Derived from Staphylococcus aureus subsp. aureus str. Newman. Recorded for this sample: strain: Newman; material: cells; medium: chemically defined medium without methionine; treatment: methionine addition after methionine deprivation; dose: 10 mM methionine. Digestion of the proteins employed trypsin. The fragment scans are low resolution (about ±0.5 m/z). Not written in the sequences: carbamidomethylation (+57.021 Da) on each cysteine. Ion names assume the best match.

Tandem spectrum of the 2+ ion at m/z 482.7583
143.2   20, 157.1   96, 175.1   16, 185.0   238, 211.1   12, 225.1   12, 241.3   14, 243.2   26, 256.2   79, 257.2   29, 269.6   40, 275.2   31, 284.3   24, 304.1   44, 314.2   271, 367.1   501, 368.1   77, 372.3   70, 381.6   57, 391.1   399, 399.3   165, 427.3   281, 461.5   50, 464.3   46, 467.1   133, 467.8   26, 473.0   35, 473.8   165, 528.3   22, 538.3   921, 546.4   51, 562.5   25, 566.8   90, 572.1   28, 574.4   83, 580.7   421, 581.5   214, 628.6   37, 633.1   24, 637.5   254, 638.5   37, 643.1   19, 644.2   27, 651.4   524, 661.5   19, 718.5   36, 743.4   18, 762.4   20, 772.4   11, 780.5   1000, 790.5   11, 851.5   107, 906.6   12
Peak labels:
y1	175.1
y2	304.1
y4	538.3
y4(2+)	269.6
y5	651.4
y6	780.5
y7	851.5
b2	185.0
b3	314.2
b4	427.3
b5	574.4
b7	790.5
b7-18	772.4
a4	399.3
a5	546.4
a2 or y1-18	157.1
y3 or y6(2+)	391.1
p-18(2+)	473.8
Proposed peptides:
* LAEIFSER | high, 99%
Modifications: none | Calculated monoisotopic mass: 963.5025 Da | Error: -0.5 ppm | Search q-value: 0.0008 | From protein: assimilatory sulfite reductase (NADPH) (NWMN_2518, A0A0H3KFA9) | Protein positions: 103-110 | Taxon: Staphylococcus aureus | Neutral mass: 963.502 Da | Order not shown by the fragments: none